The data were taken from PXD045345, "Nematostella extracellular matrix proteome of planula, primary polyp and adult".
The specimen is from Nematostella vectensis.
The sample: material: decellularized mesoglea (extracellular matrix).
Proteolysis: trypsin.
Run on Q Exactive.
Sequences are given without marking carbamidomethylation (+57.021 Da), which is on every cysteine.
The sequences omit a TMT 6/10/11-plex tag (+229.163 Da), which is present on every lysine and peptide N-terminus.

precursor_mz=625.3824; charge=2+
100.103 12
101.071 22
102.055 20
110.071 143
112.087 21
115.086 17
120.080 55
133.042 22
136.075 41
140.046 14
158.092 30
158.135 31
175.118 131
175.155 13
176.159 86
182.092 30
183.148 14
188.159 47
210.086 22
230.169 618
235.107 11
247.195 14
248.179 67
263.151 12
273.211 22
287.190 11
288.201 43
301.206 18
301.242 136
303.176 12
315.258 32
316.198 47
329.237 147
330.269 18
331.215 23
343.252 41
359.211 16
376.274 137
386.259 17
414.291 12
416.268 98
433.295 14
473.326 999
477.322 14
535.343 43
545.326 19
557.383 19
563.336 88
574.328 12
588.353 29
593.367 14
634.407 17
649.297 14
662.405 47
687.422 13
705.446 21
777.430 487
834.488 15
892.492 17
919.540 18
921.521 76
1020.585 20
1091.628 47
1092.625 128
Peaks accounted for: 376.274 -> y1 +K, 473.326 -> y2 +P, 588.353 -> y3 +D, 687.422 -> y4 +V, 834.488 -> y5 +F, 921.521 -> y6 +S, 329.237 -> b1 +V, 416.268 -> b2 +S, 563.336 -> b3 +F, 662.405 -> b4 +V, 777.430 -> b5 +D, 545.326 -> b3-H2O, 301.242 -> a1, 535.343 -> a3, 634.407 -> a4, 235.107 -> internal-SF, 120.080 -> immonium F, 230.169 -> tag ion
First choice: VSFVDPK (confidence 99%)
PTMs: only the fixed ones
Formula: C53[13C]8H98N10[15N]2O15
Bonds covered: 6 of 6
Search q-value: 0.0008
Protein match: Uncharacterized protein (NEMVEDRAFT_v1g119818, A7SIM8)
Residues: 1-7
Protein's organism: Nematostella vectensis
Measured neutral mass: 1248.750 Da
Order not fixed by the main ion series: none